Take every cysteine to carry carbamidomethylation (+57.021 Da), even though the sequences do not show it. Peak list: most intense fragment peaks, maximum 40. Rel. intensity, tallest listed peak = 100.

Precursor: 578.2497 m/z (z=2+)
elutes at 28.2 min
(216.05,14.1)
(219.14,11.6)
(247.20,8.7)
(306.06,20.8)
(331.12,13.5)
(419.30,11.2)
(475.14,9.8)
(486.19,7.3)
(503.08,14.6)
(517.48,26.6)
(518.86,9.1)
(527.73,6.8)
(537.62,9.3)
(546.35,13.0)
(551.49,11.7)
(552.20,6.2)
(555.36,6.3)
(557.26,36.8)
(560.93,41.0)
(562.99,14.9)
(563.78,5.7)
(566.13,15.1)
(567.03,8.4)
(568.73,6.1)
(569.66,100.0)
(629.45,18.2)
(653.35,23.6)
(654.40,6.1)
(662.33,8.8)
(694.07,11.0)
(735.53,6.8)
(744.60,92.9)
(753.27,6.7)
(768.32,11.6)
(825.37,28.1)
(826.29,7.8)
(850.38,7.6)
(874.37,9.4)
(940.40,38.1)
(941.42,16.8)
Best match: TNDGDSM(+15.99)IMR (prob. 98%)
Modified residues: oxidation on M7
Molecular formula: C43H74N14O19S2
Calculated mass: 1154.4696 Da
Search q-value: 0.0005
Neutral mass: 1154.485 Da
Order not shown by the fragments: M9-R10
Fragment matches:
(216.05,14.1) (b2)
(219.14,11.6) (unknown)
(247.20,8.7) (unknown)
(306.06,20.8) (y2)
(331.12,13.5) (b3)
(419.30,11.2) (y3)
(475.14,9.8) (a5)
(486.19,7.3) (b5-NH3)
(503.08,14.6) (b5)
(517.48,26.6) (unknown)
(518.86,9.1) (y9-H2O^2)
(527.73,6.8) (y9^2)
(537.62,9.3) (unknown)
(546.35,13.0) (unknown)
(551.49,11.7) (unknown)
(552.20,6.2) (unknown)
(555.36,6.3) (unknown)
(557.26,36.8) (unknown)
(560.93,41.0) (unknown)
(562.99,14.9) (unknown)
(563.78,5.7) (unknown)
(566.13,15.1) (y4)
(567.03,8.4) (unknown)
(568.73,6.1) (unknown)
(569.66,100.0) (parent-H2O^2)
(629.45,18.2) (unknown)
(653.35,23.6) (y5)
(654.40,6.1) (y5+i)
(662.33,8.8) (unknown)
(694.07,11.0) (unknown)
(735.53,6.8) (unknown)
(744.60,92.9) (unknown)
(753.27,6.7) (unknown)
(768.32,11.6) (y6)
(825.37,28.1) (y7)
(826.29,7.8) (y7+i)
(850.38,7.6) (b8)
(874.37,9.4) (unknown)
(940.40,38.1) (y8)
(941.42,16.8) (y8+i)

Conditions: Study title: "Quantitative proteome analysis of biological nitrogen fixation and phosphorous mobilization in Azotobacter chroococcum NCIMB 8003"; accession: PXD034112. Sample details: organism: Azotobacter chroococcum; strain: NCIMB 8003; material: cells. Proteins were cut into peptides with trypsin. Measured on Orbitrap Fusion (CID). Expect fragment mass errors of up to 0.5 m/z.